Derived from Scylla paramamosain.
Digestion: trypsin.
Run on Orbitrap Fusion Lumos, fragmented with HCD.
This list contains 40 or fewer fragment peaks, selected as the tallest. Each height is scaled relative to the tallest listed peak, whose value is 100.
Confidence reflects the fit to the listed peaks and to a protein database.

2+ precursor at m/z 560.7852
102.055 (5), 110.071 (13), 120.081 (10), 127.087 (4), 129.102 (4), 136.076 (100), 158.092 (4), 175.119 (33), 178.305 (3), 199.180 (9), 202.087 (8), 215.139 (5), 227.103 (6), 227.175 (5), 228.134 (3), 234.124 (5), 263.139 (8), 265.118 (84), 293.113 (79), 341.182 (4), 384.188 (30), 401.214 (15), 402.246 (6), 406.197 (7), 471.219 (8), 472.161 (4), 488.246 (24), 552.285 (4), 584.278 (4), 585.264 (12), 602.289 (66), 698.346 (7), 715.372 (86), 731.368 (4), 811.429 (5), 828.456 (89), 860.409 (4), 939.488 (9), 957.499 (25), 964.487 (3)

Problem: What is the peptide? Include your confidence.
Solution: YEILNSPER (prob. 99%)

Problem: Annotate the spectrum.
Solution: y1 +R = 175.119, y3 +PE = 401.214, y4 +S = 488.246, y5 +N = 602.289, y6 +L = 715.372, y7 +I = 828.456, y8 +E = 957.499, b2 +YE = 293.113, b3 +I = 406.197, y1-NH3 = 158.092, y3-NH3 = 384.188, y4-NH3 = 471.219, y5-H2O = 584.278, y5-NH3 = 585.264, y6-NH3 = 698.346, y7-NH3 = 811.429, y8-H2O = 939.488, a2 = 265.118, IL-CO internal = 199.180, PE internal = 227.103, IL internal = 227.175, LN internal = 228.134, imm(E) = 102.055, imm(Y) = 136.076

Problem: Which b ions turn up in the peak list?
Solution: b2 and b3.

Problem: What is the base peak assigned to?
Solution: It is imm(Y) at m/z 136.076: the immonium ion of tyrosine.

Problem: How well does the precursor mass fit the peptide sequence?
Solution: The m/z should be 560.7853 in theory, so the error is -0.2 ppm.